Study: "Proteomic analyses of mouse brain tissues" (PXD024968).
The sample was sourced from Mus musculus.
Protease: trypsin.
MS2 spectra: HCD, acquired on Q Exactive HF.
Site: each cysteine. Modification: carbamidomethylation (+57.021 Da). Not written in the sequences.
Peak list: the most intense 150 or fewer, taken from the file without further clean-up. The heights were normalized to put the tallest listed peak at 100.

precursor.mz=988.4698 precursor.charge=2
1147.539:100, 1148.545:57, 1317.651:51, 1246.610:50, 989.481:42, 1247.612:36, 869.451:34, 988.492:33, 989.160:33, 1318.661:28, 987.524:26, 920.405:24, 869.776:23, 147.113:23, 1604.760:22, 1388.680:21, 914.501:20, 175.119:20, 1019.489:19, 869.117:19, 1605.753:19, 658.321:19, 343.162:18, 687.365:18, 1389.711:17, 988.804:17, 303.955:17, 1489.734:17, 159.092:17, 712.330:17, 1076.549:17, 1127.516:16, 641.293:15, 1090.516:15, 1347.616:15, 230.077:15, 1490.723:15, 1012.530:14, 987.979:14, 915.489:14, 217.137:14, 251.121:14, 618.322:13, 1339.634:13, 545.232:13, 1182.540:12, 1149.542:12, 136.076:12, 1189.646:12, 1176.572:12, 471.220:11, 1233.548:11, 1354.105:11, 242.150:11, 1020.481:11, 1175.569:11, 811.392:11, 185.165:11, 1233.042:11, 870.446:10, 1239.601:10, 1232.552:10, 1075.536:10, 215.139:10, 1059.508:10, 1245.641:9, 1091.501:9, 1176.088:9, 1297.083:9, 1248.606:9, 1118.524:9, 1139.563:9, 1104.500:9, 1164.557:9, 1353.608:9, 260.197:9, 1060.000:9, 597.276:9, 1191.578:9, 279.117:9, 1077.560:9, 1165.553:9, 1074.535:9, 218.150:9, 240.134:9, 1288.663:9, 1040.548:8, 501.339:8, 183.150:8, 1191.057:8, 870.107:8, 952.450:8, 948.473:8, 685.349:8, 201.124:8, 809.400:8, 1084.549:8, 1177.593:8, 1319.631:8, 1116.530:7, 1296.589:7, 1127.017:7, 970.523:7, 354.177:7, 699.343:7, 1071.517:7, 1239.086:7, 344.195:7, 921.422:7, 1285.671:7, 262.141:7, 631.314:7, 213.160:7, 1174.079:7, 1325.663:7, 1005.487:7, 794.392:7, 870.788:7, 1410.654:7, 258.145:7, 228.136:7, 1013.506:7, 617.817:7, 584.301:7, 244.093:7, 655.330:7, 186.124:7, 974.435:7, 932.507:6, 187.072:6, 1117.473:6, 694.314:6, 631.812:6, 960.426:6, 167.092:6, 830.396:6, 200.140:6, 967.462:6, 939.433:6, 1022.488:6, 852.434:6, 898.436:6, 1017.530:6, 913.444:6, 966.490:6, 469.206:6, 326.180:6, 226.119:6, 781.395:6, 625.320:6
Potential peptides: {"GTGGVDTAAVGAVFDISN[-17.0265]ADR": "70%"}
Labelled peaks: 175.12 -> y1 +R, 545.23 -> y5, 658.32 -> y6 +I, 920.41 -> y8 +FD, 1019.49 -> y9 +V, 1090.52 -> y10 +A, 1147.54 -> y11 +G, 1246.61 -> y12 +V, 1317.65 -> y13 +A, 1388.68 -> y14 +A, 1489.73 -> y15 +T, 1604.76 -> y16 +D, 354.18 -> b5-H2O, 469.21 -> b6-H2O, 641.29 -> b8-H2O, 712.33 -> b9-H2O, 811.39 -> b10-H2O, 228.14 -> AVG internal, 242.15 -> AAV internal, 1148.55 -> y11 iso1, 1149.54 -> y11 iso2, 1247.61 -> y12 iso1, 1248.61 -> y12 iso2, 1318.66 -> y13 iso1, 1605.75 -> y16 iso1